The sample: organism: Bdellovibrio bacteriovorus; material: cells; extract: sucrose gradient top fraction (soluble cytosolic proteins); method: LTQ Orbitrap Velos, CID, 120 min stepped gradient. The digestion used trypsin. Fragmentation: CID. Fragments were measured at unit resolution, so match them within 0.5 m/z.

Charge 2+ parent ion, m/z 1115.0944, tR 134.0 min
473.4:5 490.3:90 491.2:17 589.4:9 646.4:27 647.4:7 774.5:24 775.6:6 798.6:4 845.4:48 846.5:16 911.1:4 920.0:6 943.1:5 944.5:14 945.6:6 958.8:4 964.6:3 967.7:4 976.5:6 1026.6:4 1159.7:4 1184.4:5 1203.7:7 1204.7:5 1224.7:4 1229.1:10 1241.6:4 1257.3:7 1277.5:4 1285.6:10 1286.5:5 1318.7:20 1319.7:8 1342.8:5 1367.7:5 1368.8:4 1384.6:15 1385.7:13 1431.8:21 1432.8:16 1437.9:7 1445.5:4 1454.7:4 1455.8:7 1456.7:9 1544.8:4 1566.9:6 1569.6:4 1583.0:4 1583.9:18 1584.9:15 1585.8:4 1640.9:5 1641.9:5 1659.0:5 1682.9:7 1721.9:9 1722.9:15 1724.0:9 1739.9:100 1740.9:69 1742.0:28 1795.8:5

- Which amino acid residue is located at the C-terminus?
  Arginine, symbol R.

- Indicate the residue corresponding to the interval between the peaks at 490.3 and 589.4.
  Delta = 99.1; match: valine (V) (residue mass 99.1).

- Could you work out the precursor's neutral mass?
  2228.174 Da, the result of (m/z minus 1.00728) times 2.

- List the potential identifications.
  LAEVSANIIDQMVAQGVPFAR
Reliability: 0.99
Other contenders: none close

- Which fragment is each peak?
  y_4 (490.3) | y_5 (589.4) | y_6 (646.4) | y_7 (774.5) | y_8 (845.4) | y_9 (944.5) | y_11 (1203.7) | y_12 (1318.7) | y_13 (1431.8) | y_14 (1544.8) | y_15 (1659.0) | y_18(2+) (958.8) | b_8 (798.6) | b_10 (1026.6) | b_12 (1285.6) | b_13 (1384.6) | b_14 (1455.8) | b_15 (1583.9) | b_17 (1739.9) | b_13-NH3 (1367.7) | b_15-NH3 (1566.9) | b_17-H2O (1721.9) | b_17-NH3 (1722.9) | y_4 13C (491.2) | y_6 13C (647.4) | y_7 13C (775.6) | y_8 13C (846.5) | y_9 13C (945.6) | y_11 13C (1204.7) | b_12 13C (1286.5) | y_12 13C (1319.7) | b_13-NH3 13C (1368.8) | b_13 13C (1385.7) | y_13 13C (1432.8) | b_15 13C (1584.9) | b_17-NH3 13C (1724.0) | b_17 13C (1740.9)

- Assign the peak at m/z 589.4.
  m/z 589.4 corresponds to y_5, i.e. the last 5 residues (VPFAR), charge 1+.